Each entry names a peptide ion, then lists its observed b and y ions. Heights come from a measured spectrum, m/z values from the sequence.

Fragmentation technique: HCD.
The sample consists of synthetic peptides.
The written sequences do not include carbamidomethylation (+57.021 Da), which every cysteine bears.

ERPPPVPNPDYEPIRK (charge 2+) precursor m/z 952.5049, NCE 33
147.1128:5% y1
286.1510:75% b2
513.3508:41% y4
676.3777:13% b6
761.4066:21% y13(2+)
805.4567:84% y6
809.9330:34% y14(2+)
879.4521:49% b15(2+)
887.4734:7% b8
887.9836:33% y15(2+)
1099.5531:100% b10
1228.6321:19% y10
1262.6165:7% b11
1391.6591:40% b12
1424.7533:14% y12
1521.8060:12% y13
1618.8588:86% y14

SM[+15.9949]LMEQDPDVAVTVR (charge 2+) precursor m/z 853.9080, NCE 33
175.1190:11% y1
235.0747:55% b2
274.1874:3% y2
348.1588:51% b3
375.2350:14% y3
428.7480:1% y8(2+)
474.3035:5% y4
479.1992:5% b4
545.3406:12% y5
608.2418:4% b5
644.4090:21% y6
736.3004:1% b6
759.4359:2% y7
851.3274:2% b7
856.4887:100% y8
971.5156:23% y9
1099.5742:26% y10
1228.6168:36% y11
1359.6573:24% y12
1472.7413:13% y13

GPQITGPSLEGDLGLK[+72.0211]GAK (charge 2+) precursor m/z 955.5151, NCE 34
147.1128:46% y1
155.0815:43% b2
218.1499:18% y2
275.1714:35% y3
283.1401:100% b3
396.2242:29% b4
475.2875:50% y4
497.2718:11% b5
530.2877:8% y10(2+)
588.3715:16% y5
645.3930:48% y6
758.4771:52% y7
873.5040:13% y8
882.4623:8% b18(2+)
930.5255:50% y9
1059.5681:26% y10
1172.6521:11% y11
1259.6842:15% y12
1356.7369:46% y13
1413.7584:57% y14
1514.8060:44% y15
1627.8901:9% y16

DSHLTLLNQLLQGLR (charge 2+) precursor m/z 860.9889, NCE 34
175.1190:12% y1
340.1252:92% b3
345.2245:11% y3
453.2092:27% b4
473.2831:10% y4
554.2569:21% b5
586.3671:10% y5
667.3409:14% b6
699.4512:7% y6
759.9594:7% y13(2+)
780.4250:8% b7
827.5098:8% y7
941.5527:46% y8
1022.5266:5% b9
1054.6367:61% y9
1167.7208:40% y10
1268.7686:100% y11
1381.8525:41% y12

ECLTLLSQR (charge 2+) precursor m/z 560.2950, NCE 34
175.1190:34% y1
290.0805:33% b2
303.1775:5% y2
390.2096:56% y3
403.1646:4% b3
503.2936:71% y4
504.2122:2% b4
616.3777:58% y5
717.4254:100% y6
830.5094:70% y7
990.5401:3% y8

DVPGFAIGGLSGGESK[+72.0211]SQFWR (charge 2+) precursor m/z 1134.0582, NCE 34
175.1190:24% y1
215.1026:3% b2
312.1554:4% b3
361.1983:9% y2
508.2667:9% y3
516.2453:3% b5
587.2824:4% b6
636.3253:8% y4
723.3573:19% y5
923.4734:7% y6
1010.5054:21% y7
1027.0105:17% y19(2+)
1139.5480:3% y8
1196.5695:8% y9
1253.5909:33% y10
1340.6229:63% y11
1453.7070:11% y12
1510.7285:28% y13
1567.7500:100% y14
1680.8340:27% y15
1751.8711:11% y16

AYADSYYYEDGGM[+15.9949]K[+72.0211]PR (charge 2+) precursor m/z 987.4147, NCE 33
175.1190:53% y1
235.1077:90% b2
272.1717:37% y2
306.1448:17% b3
421.1718:19% b4
472.2878:23% y3
508.2038:15% b5
671.2672:6% b6
676.3447:9% y5
733.3661:57% y6
848.3931:35% y7
977.4357:72% y8
1140.4990:100% y9
1303.5624:83% y10
1466.6256:21% y11
1553.6577:10% y12
1668.6846:10% y13

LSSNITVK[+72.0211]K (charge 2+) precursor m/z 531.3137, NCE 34
147.1128:56% y1
201.1234:13% b2
288.1554:20% b3
347.2289:31% y2
431.2556:14% y7(2+)
515.2824:9% b5
547.3450:26% y4
715.3985:6% b7
774.4720:46% y6
861.5040:100% y7
915.5146:3% b8
948.5360:10% y8

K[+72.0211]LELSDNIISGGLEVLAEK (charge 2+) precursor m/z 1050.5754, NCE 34
147.1128:12% y1
276.1554:11% y2
314.2074:69% b2
347.1925:29% y3
443.2500:100% b3
460.2766:38% y4
556.3341:12% b4
559.3450:22% y5
643.3661:3% b5
650.3432:1% b12(2+)
688.3876:12% y6
758.3931:4% b6
801.4716:3% y7
858.4931:9% y8
872.4360:10% b7
915.5146:25% y9
985.5201:10% b8
1002.5466:53% y10
1098.6041:3% b9
1115.6306:52% y11
1228.7147:10% y12
1299.6791:1% b12
1342.7577:11% y13
1457.7845:11% y14
1544.8167:19% y15
1640.8741:2% b15
1657.9006:6% y16
1786.9432:4% y17

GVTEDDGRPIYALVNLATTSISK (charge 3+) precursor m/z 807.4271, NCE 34
147.1128:11% y1
157.0972:34% b2
234.1448:46% y2
258.1448:21% b3
347.2289:18% y3
434.2609:34% y4
535.3086:25% y5
602.2856:8% b11(2+)
636.3563:57% y6
637.8042:39% b12(2+)
674.2628:9% b7
694.3463:12% b13(2+)
707.3934:100% y7
820.4775:32% y8
830.3639:29% b8
857.4440:11% b16(2+)
902.5200:13% y17(2+)
934.5204:96% y9
960.0334:8% y18(2+)
1017.5469:12% y19(2+)
1033.5887:40% y10
1040.5007:35% b10
1082.0682:9% y20(2+)
1132.5920:20% y21(2+)
1146.6729:11% y11
1203.5641:24% b11
1274.6012:88% b12
1387.6852:55% b13

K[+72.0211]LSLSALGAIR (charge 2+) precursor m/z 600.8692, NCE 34
175.1190:29% y1
288.2030:2% y2
314.2074:5% b2
401.2395:66% b3
416.2616:1% y4
514.3235:1% b4
800.4988:100% y8
887.5309:1% y9

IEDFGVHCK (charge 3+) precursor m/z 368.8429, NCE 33
147.1128:21% y1
222.6048:8% y3(2+)
243.1339:5% b2
272.1390:5% y4(2+)
300.6497:8% y5(2+)
307.1435:100% y2
358.1609:2% b3
374.1840:13% y6(2+)
431.6974:2% y7(2+)
444.2024:85% y3
543.2708:15% y4
600.2922:80% y5
747.3607:20% y6
862.3876:6% y7

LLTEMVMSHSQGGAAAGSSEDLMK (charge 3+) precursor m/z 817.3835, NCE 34
147.1128:100% y1
227.1754:91% b2
278.1533:43% y2
328.2231:21% b3
391.2374:25% y3
457.2657:17% b4
506.2643:25% y4
722.3389:24% y6
773.3517:37% y16(2+)
818.4150:32% b7
866.3924:88% y8
882.3880:20% y18(2+)
931.9222:30% y19(2+)
937.4295:79% y9
1008.4666:56% y10
1112.4875:24% y22(2+)
1136.5253:31% y12
1193.5466:32% y13
1321.6052:51% y14
1408.6373:36% y15